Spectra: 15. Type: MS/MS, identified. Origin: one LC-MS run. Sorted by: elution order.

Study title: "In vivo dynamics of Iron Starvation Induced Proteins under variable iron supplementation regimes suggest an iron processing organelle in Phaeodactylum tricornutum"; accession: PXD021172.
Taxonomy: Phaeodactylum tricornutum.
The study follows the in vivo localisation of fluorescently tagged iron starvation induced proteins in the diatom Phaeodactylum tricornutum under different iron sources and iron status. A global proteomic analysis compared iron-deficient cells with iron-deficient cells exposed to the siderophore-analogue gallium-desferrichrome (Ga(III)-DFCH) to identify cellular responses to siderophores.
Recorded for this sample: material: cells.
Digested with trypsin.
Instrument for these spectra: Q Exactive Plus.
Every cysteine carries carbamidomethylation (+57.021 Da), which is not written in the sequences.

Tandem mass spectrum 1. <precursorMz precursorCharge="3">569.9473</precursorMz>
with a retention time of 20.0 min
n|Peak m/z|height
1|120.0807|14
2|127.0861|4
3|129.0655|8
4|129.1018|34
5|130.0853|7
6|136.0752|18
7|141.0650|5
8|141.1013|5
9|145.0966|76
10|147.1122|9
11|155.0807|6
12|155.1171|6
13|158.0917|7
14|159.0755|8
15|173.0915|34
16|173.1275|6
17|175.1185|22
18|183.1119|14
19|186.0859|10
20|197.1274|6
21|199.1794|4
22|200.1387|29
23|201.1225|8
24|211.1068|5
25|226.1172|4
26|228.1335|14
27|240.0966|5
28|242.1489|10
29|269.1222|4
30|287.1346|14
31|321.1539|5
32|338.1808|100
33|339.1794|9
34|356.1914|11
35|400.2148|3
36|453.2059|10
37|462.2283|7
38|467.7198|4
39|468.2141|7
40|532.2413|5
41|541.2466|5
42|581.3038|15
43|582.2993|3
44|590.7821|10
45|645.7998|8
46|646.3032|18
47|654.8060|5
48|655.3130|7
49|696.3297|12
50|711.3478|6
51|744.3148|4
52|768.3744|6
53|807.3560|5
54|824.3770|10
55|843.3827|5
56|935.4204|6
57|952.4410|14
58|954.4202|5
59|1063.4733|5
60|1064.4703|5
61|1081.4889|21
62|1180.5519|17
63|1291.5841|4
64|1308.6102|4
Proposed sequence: TANLQVEQQDKDYR, probability 99%
Chemical formula: C71H114N22O27
Mass error: -1.3 ppm
Share of listed intensity explained: 76%
Species: Phaeodactylum tricornutum
Fragment matches: immonium Y 136.0752, a2 145.0966, b2-H2O 155.0807, y1-NH3 158.0917, b2 173.0915, y1 175.1185, int. AN 186.0859, int. NL-CO 200.1387, int. NL 228.1335, int. LQ 242.1489, b3-H2O 269.1222, b3 287.1346, y2-NH3 321.1539, y2 338.1808, int. NLQ 356.1914, b4 400.2148, y3 453.2059, y7-H2O²⁺ 467.7198, y7-NH3²⁺ 468.2141, y8-H2O²⁺ 532.2413, y8²⁺ 541.2466, y4 581.3038, y9²⁺ 590.7821, y10-H2O²⁺ 645.7998, y10-NH3²⁺ 646.3032, y10²⁺ 654.8060, y10²⁺ isotope 655.3130, y5 696.3297, y11²⁺ 711.3478, y12²⁺ 768.3744, y6-NH3 807.3560, y6 824.3770, y7-NH3 935.4204, y7 952.4410, y8-H2O 1063.4733, y8-NH3 1064.4703, y8 1081.4889, y9 1180.5519, y10-NH3 1291.5841, y10 1308.6102

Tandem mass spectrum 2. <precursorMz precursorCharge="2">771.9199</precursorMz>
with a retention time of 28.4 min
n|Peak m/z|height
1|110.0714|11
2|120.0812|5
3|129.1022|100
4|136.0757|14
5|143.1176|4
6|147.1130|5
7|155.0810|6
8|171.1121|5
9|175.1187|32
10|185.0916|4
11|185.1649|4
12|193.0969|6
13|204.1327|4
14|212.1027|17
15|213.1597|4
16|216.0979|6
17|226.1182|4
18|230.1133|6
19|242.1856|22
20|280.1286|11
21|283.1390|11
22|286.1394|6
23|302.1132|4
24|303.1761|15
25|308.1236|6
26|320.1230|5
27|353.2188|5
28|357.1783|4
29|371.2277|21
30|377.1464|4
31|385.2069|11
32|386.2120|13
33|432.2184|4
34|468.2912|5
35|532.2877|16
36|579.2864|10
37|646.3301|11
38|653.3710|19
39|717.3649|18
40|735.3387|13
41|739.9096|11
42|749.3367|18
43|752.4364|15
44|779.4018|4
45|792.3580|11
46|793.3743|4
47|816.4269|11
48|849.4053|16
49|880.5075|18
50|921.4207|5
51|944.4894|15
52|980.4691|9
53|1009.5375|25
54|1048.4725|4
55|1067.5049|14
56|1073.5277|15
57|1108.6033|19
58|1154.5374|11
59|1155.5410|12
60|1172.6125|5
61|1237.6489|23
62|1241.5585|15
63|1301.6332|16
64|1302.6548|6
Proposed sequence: LKEVEQVANPIM[Oxidation]R, probability 99%
Chemical formula: C66H115N19O21S
Mass error: +1.1 ppm
Share of listed intensity explained: 39%
Species: Phaeodactylum tricornutum
Fragment matches: y1 175.1187, b2 242.1856, int. ANP 283.1390, b3-H2O 353.2188, b3 371.2277, y4-CH4SO 468.2912, y4 532.2877, y5 646.3301, y6-CH4SO 653.3710, y6 717.3649, y7-CH4SO 752.4364, y7 816.4269, y8 944.4894, y9-CH4SO 1009.5375, y9 1073.5277, b10 1108.6033, y10 1172.6125, y11-CH4SO 1237.6489, y11 1301.6332

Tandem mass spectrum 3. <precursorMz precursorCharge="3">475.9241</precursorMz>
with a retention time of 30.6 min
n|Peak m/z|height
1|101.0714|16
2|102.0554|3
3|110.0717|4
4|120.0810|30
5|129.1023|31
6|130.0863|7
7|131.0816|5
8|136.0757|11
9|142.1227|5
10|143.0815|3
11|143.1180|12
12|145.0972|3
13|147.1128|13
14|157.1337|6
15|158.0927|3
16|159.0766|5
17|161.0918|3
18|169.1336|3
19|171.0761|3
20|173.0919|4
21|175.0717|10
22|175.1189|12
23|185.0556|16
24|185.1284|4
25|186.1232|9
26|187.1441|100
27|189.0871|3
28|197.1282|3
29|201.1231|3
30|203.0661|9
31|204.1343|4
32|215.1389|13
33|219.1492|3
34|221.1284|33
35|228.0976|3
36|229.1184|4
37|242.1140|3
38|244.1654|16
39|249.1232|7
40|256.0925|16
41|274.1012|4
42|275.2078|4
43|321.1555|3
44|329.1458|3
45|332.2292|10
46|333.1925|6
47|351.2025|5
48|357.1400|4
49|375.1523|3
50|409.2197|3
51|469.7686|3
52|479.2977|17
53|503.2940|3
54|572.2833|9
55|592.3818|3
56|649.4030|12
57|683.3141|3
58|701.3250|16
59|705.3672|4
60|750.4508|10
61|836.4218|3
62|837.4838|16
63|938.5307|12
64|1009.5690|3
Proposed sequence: TLDSATSTGIFGKK, probability 99%
Chemical formula: C62H104N16O22
Mass error: -0.4 ppm
Share of listed intensity explained: 66%
Species: Phaeodactylum tricornutum
Fragment matches: immonium F 120.0810, y1-H2O 129.1023, y1-NH3 130.0863, int. SA-CO 131.0816, int. AT-CO 145.0972, y1 147.1128, int. SA 159.0766, int. TS-CO 161.0918, int. TS-H2O 171.0761, int. AT 173.0919, int. DS-CO 175.0717, int. DS-H2O 185.0556, int. GK 186.1232, a2 187.1441, int. TS 189.0871, b2-H2O 197.1282, int. LD-CO 201.1231, int. DS 203.0661, b2 215.1389, int. LD 229.1184, int. DSA-H2O 256.0925, int. DSA 274.1012, y2 275.2078, y3 332.2292, int. FGK 333.1925, int. DSAT 375.1523, y9²⁺ 469.7686, y4 479.2977, y5 592.3818, y6 649.4030, y7 750.4508, y8 837.4838, y9 938.5307, y10 1009.5690

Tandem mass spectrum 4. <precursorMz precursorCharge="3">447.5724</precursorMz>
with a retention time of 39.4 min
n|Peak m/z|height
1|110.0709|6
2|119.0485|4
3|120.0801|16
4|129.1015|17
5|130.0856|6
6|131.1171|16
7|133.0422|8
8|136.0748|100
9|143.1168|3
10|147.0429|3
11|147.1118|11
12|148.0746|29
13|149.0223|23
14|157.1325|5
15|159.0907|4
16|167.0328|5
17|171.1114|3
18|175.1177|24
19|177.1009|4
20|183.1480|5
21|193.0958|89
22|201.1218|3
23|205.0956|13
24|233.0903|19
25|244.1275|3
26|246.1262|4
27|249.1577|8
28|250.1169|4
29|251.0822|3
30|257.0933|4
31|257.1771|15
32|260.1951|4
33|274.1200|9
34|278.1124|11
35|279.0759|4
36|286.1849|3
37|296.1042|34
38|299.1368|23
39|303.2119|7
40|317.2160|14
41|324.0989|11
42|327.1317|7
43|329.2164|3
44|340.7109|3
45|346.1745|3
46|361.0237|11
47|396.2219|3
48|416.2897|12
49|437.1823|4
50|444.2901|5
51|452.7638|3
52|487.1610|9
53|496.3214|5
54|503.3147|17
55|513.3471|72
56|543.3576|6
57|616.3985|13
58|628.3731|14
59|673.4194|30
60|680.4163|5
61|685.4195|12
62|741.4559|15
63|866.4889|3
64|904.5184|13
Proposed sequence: ICYYIDPIKR, probability 99%
Chemical formula: C62H97N15O16S
Mass error: -0.4 ppm
Share of listed intensity explained: 36%
Species: Phaeodactylum tricornutum
Fragment matches: immonium C(cam) 133.0422, immonium Y 136.0748, y1 175.1177, a2 246.1262, y4²⁺ 257.1771, b2 274.1200, y2-NH3 286.1849, y2 303.2119, b3 437.1823, y7²⁺ 452.7638, int. CYY 487.1610, y4-NH3 496.3214, y4 513.3471, y5 628.3731, y6 741.4559, y7 904.5184

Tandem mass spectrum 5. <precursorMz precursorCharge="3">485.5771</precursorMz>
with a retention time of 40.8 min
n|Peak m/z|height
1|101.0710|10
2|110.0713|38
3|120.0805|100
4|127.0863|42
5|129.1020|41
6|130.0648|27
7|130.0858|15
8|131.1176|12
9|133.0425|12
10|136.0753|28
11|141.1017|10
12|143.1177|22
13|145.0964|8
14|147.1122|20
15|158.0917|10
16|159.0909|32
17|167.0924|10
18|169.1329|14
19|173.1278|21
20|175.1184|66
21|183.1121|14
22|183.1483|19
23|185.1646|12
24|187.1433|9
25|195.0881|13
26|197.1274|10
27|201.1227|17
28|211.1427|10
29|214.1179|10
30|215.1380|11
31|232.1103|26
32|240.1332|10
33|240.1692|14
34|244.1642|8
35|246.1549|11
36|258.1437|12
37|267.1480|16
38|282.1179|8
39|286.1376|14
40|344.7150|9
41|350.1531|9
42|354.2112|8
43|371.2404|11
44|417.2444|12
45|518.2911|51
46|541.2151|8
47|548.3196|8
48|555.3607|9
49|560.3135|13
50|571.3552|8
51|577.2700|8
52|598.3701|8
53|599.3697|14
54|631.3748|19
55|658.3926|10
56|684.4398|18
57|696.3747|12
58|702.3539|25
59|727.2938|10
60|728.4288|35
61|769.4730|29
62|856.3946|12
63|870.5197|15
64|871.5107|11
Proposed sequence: CVGHSWPLTLER, probability 99%
Chemical formula: C64H99N19O18S
Mass error: -2.8 ppm
Share of listed intensity explained: 29%
Species: Phaeodactylum tricornutum
Fragment matches: immonium H 110.0713, a1 133.0425, y1-NH3 158.0917, immonium W 159.0909, y1 175.1184, a2 232.1103, int. GHS 282.1179, y3 417.2444, y4 518.2911, b5 541.2151, y5 631.3748, b6 727.2938, y6 728.4288

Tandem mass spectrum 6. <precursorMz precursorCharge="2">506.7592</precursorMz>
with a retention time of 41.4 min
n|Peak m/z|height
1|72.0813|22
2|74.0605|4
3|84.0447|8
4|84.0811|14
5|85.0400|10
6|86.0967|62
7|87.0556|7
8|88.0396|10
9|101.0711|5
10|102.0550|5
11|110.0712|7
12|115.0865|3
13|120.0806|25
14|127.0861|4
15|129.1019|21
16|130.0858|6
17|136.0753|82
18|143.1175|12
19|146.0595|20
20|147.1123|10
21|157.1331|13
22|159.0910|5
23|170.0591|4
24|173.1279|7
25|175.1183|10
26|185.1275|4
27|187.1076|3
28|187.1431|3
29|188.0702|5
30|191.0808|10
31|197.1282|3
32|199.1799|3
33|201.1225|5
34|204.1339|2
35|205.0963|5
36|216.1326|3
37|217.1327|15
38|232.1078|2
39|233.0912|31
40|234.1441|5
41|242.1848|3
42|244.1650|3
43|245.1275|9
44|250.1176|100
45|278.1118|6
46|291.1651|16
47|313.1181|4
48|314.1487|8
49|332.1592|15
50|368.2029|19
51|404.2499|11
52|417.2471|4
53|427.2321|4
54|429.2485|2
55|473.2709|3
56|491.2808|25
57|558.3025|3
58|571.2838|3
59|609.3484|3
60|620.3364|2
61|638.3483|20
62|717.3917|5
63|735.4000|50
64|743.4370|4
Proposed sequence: NYPFSLGSK, probability 99%
Chemical formula: C47H69N11O14
Mass error: +1.3 ppm
Share of listed intensity explained: 69%
Species: Phaeodactylum tricornutum
Fragment matches: immonium K-NH3 84.0811, immonium L/I 86.0967, a1 87.0556, immonium F 120.0806, y1-H2O 129.1019, y1-NH3 130.0858, immonium Y 136.0753, y1 147.1123, int. SL-CO 173.1279, int. SL 201.1225, y2-H2O 216.1326, int. PF-CO 217.1327, y2 234.1441, int. PF 245.1275, a2 250.1176, b2 278.1118, y3 291.1651, int. PFS-H2O 314.1487, int. PFS 332.1592, y7²⁺ 368.2029, y4 404.2499, y5-H2O 473.2709, y5 491.2808, y6-H2O 620.3364, y6 638.3483, y7-H2O 717.3917, y7 735.4000

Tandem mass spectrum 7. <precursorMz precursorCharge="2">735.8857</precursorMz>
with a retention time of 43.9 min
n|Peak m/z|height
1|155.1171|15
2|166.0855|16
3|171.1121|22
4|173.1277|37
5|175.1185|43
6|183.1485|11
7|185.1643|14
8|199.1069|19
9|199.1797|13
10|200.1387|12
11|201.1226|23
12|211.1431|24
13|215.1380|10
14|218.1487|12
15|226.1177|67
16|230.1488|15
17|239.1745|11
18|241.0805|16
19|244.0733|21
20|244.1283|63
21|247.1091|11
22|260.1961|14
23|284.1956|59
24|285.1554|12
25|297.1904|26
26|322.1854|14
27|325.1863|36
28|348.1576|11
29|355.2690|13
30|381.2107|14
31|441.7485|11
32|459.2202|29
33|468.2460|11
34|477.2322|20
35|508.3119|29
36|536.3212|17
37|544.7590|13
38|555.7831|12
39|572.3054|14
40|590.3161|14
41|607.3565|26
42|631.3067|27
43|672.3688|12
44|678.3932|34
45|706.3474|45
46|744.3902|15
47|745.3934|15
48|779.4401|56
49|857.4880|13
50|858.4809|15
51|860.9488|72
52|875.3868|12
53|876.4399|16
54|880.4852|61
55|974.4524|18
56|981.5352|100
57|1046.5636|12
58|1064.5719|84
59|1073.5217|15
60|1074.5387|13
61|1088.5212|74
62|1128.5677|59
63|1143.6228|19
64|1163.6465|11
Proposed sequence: AATVM[Oxidation]TTTAATLFR, probability 99%
Chemical formula: C63H107N17O21S
Mass error: +1.4 ppm
Share of listed intensity explained: 42%
Species: Phaeodactylum tricornutum
Fragment matches: y1 175.1185, b3-H2O 226.1177, b3 244.1283, y2 322.1854, b4-H2O 325.1863, int. TVM[Oxidation] 348.1576, y4 536.3212, y10-H2O²⁺ 555.7831, y5 607.3565, y6 678.3932, y7 779.4401, y8 880.4852, y9 981.5352, y10-CH4SO 1064.5719, y10 1128.5677, y11-CH4SO 1163.6465

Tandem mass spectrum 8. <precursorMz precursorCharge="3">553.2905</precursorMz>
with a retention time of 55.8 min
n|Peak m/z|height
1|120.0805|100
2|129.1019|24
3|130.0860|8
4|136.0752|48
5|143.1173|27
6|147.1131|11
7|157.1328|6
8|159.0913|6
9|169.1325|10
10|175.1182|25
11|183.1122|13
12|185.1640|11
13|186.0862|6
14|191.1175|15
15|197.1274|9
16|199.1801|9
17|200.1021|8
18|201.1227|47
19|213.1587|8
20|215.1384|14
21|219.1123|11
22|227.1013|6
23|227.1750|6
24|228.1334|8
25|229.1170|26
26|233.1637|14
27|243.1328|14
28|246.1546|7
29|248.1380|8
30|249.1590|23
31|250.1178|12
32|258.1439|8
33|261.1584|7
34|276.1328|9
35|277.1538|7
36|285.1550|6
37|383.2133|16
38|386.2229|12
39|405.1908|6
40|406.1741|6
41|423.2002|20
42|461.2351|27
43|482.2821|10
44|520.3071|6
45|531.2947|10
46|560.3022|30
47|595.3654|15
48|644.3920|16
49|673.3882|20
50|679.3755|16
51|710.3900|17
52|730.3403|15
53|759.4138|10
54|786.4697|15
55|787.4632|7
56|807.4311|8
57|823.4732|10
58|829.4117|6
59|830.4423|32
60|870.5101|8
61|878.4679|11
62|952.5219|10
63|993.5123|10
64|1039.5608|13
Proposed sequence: LDLNYSELDLVHAR, probability 99%
Chemical formula: C73H116N20O24
Mass error: +1.5 ppm
Share of listed intensity explained: 24%
Fragment matches: immonium Y 136.0752, y1 175.1182, a2 201.1227, b2 229.1170, y2 246.1546, y3 383.2133, y4 482.2821, y5 595.3654, y6 710.3900, y7 823.4732, y8 952.5219

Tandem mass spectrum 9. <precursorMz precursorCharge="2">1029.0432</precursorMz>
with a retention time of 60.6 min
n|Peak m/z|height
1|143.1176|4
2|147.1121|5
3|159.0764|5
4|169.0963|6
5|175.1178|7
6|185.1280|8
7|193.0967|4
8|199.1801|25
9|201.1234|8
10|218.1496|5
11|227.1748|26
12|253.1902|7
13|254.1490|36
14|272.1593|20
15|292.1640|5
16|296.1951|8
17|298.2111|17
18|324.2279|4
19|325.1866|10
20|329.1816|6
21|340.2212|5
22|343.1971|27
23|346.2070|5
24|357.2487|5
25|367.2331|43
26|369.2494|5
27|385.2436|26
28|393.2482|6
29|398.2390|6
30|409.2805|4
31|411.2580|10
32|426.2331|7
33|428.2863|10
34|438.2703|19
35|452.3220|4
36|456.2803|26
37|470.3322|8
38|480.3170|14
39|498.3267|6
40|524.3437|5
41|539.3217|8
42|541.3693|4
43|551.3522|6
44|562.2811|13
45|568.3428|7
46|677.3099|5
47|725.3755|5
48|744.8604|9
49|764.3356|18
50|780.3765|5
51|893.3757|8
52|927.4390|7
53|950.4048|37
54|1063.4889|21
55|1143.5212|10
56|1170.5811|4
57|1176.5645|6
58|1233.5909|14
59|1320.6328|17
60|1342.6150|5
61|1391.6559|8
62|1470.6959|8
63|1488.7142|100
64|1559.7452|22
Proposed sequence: LIASLAPASGLLGESDTDQAK, probability 99%
Chemical formula: C88H149N23O33
Mass error: +1.5 ppm
Share of listed intensity explained: 75%
Species: Phaeodactylum tricornutum
Fragment matches: y1 147.1121, int. AS 159.0764, int. AP 169.0963, int. IA 185.1280, a2 199.1801, y2-NH3 201.1234, y2 218.1496, b2 227.1748, int. IAS-H2O 254.1490, int. IAS 272.1593, b3 298.2111, y3-NH3 329.1816, int. ASLA 343.1971, y3 346.2070, a4 357.2487, b4-H2O 367.2331, b4 385.2436, int. PASGL 426.2331, a5 470.3322, b5-H2O 480.3170, b5 498.3267, b6-H2O 551.3522, y5 562.2811, y6 677.3099, y15²⁺ 744.8604, y7 764.3356, y16²⁺ 780.3765, y8 893.3757, y9 950.4048, y10 1063.4889, y11 1176.5645, y12 1233.5909, y13 1320.6328, y14 1391.6559, y15-H2O 1470.6959, y15 1488.7142, y16 1559.7452

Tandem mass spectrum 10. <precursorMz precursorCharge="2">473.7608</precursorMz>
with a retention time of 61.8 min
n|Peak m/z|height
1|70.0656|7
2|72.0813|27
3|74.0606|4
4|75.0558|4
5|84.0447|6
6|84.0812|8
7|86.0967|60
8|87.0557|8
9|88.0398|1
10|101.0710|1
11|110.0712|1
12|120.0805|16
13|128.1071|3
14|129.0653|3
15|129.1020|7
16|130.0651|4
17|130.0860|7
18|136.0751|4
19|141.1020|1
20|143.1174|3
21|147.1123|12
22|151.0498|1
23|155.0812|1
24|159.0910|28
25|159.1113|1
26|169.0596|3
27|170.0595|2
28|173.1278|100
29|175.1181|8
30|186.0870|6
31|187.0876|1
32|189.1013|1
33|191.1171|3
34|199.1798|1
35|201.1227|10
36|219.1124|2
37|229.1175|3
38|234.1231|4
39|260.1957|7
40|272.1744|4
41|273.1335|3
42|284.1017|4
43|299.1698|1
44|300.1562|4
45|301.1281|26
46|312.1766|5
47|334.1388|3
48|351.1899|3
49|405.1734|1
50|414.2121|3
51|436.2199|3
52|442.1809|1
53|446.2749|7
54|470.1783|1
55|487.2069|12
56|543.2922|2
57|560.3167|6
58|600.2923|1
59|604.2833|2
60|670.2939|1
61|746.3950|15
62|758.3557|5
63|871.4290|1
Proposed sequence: SLWNWIK, probability 98%
Chemical formula: C47H67N11O10
Mass error: -0.2 ppm
Share of listed intensity explained: 67%
Species: Phaeodactylum tricornutum
Fragment matches: immonium K-NH3 84.0812, immonium L/I 86.0967, immonium N 87.0557, y1-H2O 129.1020, y1-NH3 130.0860, y1 147.1123, immonium W 159.0910, a2 173.1278, b2 201.1227, y2 260.1957, int. WN-CO 273.1335, int. WN 301.1281, int. LWN 414.2121, y3 446.2749, int. WNW 487.2069, y4-NH3 543.2922, y4 560.3167, int. LWNW 600.2923, b5-NH3 670.2939, y5 746.3950

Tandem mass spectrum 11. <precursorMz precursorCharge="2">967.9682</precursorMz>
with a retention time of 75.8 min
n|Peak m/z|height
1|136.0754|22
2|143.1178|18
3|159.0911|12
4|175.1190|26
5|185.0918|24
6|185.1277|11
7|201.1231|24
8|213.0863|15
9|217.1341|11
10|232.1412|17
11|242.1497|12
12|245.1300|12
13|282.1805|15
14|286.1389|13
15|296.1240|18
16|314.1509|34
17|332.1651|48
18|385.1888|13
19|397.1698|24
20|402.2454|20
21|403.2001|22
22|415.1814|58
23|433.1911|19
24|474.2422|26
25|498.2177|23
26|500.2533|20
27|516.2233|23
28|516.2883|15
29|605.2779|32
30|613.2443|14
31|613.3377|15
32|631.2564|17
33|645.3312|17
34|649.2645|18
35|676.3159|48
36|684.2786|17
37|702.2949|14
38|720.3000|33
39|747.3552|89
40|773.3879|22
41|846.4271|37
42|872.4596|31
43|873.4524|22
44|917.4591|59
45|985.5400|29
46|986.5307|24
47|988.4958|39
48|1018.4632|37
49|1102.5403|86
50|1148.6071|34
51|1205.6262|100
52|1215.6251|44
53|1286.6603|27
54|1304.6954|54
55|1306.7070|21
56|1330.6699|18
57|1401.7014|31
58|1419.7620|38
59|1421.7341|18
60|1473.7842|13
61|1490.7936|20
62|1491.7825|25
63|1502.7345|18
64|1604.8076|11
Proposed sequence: [Acetyl]-STTTTDALNAAVAAMNQGR, probability 99%
Chemical formula: C77H131N25O31S
Mass error: +2.8 ppm
Share of listed intensity explained: 47%
Species: Phaeodactylum tricornutum
Fragment matches: y1 175.1190, int. AL 185.1277, b2-H2O 213.0863, y2 232.1412, int. AAV 242.1497, b4-H2O 415.1814, b4 433.1911, y4 474.2422, b5-H2O 516.2233, y5 605.2779, b6-H2O 631.2564, b6 649.2645, y6 676.3159, b7-H2O 702.2949, b7 720.3000, y7 747.3552, y8 846.4271, y9 917.4591, y10 988.4958, b10 1018.4632, y11 1102.5403, y12 1215.6251, y13 1286.6603, y14 1401.7014, y15 1502.7345

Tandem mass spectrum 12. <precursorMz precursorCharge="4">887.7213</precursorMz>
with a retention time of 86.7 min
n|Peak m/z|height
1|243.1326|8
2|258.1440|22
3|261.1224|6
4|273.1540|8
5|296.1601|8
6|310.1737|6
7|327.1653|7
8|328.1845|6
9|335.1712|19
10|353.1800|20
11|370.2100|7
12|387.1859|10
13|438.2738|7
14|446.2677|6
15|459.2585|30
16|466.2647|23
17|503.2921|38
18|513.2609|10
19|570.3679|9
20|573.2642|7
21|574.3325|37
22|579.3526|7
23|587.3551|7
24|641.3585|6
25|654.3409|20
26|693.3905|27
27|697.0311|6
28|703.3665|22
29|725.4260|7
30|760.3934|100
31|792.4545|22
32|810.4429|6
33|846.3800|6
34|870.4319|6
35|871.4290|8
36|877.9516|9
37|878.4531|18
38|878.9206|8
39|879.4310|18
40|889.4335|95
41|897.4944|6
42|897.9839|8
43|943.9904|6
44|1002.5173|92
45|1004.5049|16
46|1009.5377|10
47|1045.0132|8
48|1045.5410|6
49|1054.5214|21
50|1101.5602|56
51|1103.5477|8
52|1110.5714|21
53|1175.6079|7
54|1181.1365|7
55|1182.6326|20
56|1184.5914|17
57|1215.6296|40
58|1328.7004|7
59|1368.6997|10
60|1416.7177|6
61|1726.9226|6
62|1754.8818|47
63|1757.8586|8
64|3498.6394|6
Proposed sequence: SGLEWCIVRPGGLTVEPPTGIINVIEGEAGSIAR, probability 90%
Chemical formula: C156H255N43O49S
Mass error: +1.6 ppm
Share of listed intensity explained: 63%
Species: Phaeodactylum tricornutum
Fragment matches: int. LE 243.1326, b3 258.1440, int. PPT 296.1601, int. PPTG 353.1800, b4 387.1859, y4 446.2677, int. PPTGI 466.2647, y5 503.2921, b5 573.2642, y6 574.3325, y7 703.3665, y8 760.3934, b7 846.3800, y9-H2O 871.4290, b16²⁺ 877.9516, b16²⁺ isotope 878.4531, y9 889.4335, y18²⁺ 897.4944, y10 1002.5173, b9 1101.5602, b21²⁺ 1110.5714, y12 1215.6296, y13 1328.7004, b16 1754.8818

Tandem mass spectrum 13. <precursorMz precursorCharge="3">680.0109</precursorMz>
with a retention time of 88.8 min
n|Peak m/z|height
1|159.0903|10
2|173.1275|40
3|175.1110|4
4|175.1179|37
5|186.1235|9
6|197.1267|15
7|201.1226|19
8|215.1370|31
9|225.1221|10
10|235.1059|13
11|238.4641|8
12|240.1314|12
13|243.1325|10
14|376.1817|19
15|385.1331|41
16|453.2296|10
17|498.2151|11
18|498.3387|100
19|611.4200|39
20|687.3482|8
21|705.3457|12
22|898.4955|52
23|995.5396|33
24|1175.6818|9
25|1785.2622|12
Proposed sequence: ELLDFYDFPGDDIPIIR, probability 90%
Chemical formula: C96H140N20O29
Mass error: +0.7 ppm
Share of listed intensity explained: 70%
Species: Phaeodactylum tricornutum
Fragment matches: y1 175.1179, a2 215.1370, b2-H2O 225.1221, b2 243.1325, int. LDF 376.1817, int. PGDD 385.1331, b4-H2O 453.2296, int. PGDDI 498.2151, y4 498.3387, y5 611.4200, y8 898.4955, y9 995.5396

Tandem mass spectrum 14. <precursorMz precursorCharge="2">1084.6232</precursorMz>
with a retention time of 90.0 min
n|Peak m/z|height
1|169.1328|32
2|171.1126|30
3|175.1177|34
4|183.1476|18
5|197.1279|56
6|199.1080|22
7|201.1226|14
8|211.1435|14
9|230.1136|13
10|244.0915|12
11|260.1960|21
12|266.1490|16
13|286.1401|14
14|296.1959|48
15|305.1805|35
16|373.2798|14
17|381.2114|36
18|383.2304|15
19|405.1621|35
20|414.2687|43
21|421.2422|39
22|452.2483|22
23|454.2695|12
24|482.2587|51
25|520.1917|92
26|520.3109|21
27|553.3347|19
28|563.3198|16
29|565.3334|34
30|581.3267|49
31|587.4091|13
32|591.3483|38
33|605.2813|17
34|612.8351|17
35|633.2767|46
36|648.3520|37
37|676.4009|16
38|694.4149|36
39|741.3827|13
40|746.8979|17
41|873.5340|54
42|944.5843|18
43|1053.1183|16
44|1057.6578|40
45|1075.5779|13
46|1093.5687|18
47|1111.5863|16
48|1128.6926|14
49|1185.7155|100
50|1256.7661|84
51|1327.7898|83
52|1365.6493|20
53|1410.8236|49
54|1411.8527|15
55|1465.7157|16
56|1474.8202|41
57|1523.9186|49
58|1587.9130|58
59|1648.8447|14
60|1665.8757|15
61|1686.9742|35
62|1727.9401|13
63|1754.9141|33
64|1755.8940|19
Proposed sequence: TPSPVVLM[Oxidation]AAGALAGSAATLLLK, probability 99%
Chemical formula: C97H170N24O29S
Mass error: +1.5 ppm
Share of listed intensity explained: 59%
Species: Phaeodactylum tricornutum
Fragment matches: int. PV-CO 169.1328, a2 171.1126, int. PV 197.1279, b2 199.1080, int. SAA 230.1136, y2 260.1960, b3 286.1401, int. PVV 296.1959, y3 373.2798, int. PSPV 381.2114, int. SPVV 383.2304, b5 482.2587, a6 553.3347, b6-H2O 563.3198, b6 581.3267, y5 587.4091, b7-H2O 676.4009, b7 694.4149, y9 873.5340, y10 944.5843, y11 1057.6578, b12-H2O 1093.5687, b12 1111.5863, y12 1128.6926, y13 1185.7155, y14 1256.7661, y15 1327.7898, y16-CH4SO 1410.8236, y16 1474.8202, y17-CH4SO 1523.9186, y17 1587.9130, y18 1686.9742

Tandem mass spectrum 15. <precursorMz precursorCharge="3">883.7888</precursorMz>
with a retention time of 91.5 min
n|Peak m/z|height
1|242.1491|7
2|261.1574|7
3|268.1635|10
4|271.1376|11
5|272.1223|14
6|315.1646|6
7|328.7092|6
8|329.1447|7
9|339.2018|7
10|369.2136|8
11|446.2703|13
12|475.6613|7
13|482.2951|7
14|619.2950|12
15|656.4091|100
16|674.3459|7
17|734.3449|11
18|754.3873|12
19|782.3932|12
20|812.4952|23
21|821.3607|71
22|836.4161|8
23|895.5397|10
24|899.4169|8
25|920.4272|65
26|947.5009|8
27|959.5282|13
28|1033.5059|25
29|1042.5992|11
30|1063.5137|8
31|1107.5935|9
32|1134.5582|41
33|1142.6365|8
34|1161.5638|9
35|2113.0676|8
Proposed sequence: EAALWNDVFVAAQQFM[Oxidation]GVPIGTIR, probability 90%
Chemical formula: C121H185N31O34S
Mass error: +0.9 ppm
Share of listed intensity explained: 41%
Species: Phaeodactylum tricornutum
Fragment matches: int. VAA 242.1491, int. PIG 268.1635, int. AAQ 271.1376, b3 272.1223, y6²⁺ 328.7092, int. NDV 329.1447, int. PIGT 369.2136, y4 446.2703, int. PIGTI 482.2951, y6 656.4091, y8 812.4952, b8 899.4169, y9 959.5282, y10-CH4SO 1042.5992